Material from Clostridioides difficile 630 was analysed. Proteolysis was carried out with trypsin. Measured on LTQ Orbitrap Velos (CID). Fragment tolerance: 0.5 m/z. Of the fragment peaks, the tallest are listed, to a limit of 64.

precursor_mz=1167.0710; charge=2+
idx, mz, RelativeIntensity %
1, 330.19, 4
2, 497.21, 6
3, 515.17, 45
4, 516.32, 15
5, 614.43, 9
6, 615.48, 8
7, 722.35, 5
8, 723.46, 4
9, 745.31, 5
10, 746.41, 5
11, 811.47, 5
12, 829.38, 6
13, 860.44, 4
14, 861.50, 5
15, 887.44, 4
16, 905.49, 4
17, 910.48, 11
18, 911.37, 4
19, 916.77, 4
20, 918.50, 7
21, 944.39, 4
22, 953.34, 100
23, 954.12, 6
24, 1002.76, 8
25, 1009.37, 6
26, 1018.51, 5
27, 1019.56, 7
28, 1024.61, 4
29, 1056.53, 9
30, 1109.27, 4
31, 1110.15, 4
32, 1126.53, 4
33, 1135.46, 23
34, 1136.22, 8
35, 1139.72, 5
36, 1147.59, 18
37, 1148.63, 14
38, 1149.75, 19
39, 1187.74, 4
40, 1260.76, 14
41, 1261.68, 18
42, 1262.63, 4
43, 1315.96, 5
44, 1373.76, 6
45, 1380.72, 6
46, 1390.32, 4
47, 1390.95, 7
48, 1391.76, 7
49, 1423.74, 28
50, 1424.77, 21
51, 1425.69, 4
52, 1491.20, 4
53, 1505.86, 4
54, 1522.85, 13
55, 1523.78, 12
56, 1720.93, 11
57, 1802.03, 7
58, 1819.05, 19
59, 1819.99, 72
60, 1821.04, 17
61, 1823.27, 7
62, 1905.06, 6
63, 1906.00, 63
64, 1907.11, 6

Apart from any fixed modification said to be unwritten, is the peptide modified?
Modifications to report: none.

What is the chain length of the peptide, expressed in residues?
A total of 22 residues.

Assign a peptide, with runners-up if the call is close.
SELVPGDIVYIETGDMVPADGR
How sure: confident

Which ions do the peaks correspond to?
{"497.21": "y5-18", "515.17": "y5", "516.32": "y5 M+1", "614.43": "y6", "745.31": "y7", "811.47": "b8", "860.44": "y8", "910.48": "b9", "911.37": "b9 M+1", "953.34": "y18^2", "1002.76": "y19^2", "1018.51": "y10", "1056.53": "b10-17", "1147.59": "y11", "1148.63": "y11 M+1", "1260.76": "y12", "1315.96": "b12", "1423.74": "y13", "1424.77": "y13 M+1", "1505.86": "y14-17", "1522.85": "y14", "1523.78": "y14 M+1", "1819.05": "b17", "1905.06": "y18"}

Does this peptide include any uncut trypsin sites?
It has none.

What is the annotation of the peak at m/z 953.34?
The peak at m/z 953.34 comes from y18^2, that is, the last 18 residues (PGDIVYIETGDMVPADGR), charge 2+.

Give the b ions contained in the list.
b8, b9, b12 and b17.

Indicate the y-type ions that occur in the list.
y5, y6, y7, y8, y10, y11, y12, y13, y14, y18 and y19.